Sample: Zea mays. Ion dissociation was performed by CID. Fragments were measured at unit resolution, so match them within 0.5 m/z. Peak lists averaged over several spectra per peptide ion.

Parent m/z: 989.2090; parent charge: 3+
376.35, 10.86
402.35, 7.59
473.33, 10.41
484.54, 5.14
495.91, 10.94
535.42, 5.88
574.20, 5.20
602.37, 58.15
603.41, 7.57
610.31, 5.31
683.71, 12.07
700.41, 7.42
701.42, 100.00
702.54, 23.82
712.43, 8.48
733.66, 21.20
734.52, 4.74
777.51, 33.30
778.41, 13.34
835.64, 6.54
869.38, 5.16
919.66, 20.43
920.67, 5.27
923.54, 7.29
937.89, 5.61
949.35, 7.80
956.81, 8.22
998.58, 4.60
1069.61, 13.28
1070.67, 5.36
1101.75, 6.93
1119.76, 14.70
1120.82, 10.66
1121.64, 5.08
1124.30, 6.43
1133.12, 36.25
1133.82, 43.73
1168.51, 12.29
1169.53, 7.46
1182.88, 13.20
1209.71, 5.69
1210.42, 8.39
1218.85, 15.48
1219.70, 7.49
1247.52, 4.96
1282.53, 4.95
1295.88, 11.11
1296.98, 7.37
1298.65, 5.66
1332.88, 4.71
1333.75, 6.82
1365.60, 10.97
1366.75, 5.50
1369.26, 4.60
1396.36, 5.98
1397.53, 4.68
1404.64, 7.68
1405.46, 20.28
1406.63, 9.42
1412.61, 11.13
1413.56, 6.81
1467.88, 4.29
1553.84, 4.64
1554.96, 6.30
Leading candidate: (tmt)-ATAEVPAEAVEDSTFVEAWK(tmt)K(tmt)
Probability correct: 99%
Modified residues: a TMT 6/10/11-plex tag on the N-terminus, a TMT 6/10/11-plex tag on K20 and a TMT 6/10/11-plex tag on K21
Theoretical neutral mass: 2964.6053 Da
Intensity explained: 63%
Backbone bonds with an ion: 14 of 20
Residues whose order the peaks leave open: A1-T2, P6-E8, V10-D12, S13-T14
Annotated peaks: 376.35 (y1), 733.66 (y2), 919.66 (y3), 495.91 (y4^2+), 1119.76 (y5), 1218.85 (y6), 683.71 (y7^2+), 1553.84 (y9), 777.51 (y9^2+), 949.35 (y12^2+), 1133.12 (y16^2+), 1182.88 (y17^2+), 402.35 (b2), 473.33 (b3), 602.37 (b4), 701.42 (b5), 998.58 (b8), 1069.61 (b9), 1412.61 (b12), 1295.88 (b20^2+), 1101.75 (y5-18), 603.41 (b4 iso1), 702.54 (b5 iso1), 734.52 (y2 iso1), 920.67 (y3 iso1), 1070.67 (b9 iso1), 1120.82 (y5 iso1), 1219.70 (y6 iso1), 1413.56 (b12 iso1)